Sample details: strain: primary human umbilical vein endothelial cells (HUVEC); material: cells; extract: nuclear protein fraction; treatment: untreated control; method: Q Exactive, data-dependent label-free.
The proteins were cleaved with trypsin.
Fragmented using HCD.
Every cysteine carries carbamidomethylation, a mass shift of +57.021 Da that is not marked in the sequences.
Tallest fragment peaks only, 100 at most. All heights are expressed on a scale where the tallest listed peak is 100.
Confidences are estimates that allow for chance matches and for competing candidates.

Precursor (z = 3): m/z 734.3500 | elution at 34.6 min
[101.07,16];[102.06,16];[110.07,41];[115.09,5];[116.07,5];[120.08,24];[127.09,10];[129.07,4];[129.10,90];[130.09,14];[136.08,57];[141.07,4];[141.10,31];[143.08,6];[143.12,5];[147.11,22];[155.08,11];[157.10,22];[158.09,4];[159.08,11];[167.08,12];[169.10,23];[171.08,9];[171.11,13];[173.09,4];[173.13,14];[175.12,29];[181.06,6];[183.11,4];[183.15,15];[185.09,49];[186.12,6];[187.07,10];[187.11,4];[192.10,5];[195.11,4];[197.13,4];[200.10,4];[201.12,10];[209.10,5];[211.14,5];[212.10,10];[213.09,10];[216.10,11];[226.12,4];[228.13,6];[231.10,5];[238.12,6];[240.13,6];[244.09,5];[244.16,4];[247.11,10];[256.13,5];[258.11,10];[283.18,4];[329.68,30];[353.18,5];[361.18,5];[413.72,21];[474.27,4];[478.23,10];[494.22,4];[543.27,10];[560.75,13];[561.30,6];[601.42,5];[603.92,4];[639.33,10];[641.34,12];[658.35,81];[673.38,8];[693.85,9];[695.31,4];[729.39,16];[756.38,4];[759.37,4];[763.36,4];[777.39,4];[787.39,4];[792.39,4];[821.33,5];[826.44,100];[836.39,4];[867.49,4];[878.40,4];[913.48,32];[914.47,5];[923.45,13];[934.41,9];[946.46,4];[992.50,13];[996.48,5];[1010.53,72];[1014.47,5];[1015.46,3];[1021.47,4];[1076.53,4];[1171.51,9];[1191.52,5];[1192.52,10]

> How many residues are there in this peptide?
The peptide has 21 residues.

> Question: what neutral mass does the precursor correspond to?
That works out to 2200.028 Da: (m/z − 1.00728) × 3.

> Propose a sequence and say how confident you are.
#1 IGEKM(ox)ETEADAPSPAPSLGER	99%

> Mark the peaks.
102.06: imm E, 143.12: a2, 158.09: y1-NH3, 171.11: b2, 175.12: y1, 238.12: APS-H2O internal, 256.13: APS internal, 258.11: ADA internal, 329.68: y6++, 353.18: APSP internal, 361.18: y3, 413.72: y8++, 474.27: y4, 494.22: b9-H2O++, 560.75: b10++, 561.30: y5, 658.35: y6, 729.39: y7, 826.44: y8, 878.40: y17-H2O++, 913.48: y9, 934.41: b8, 1010.53: y10, 1191.52: b11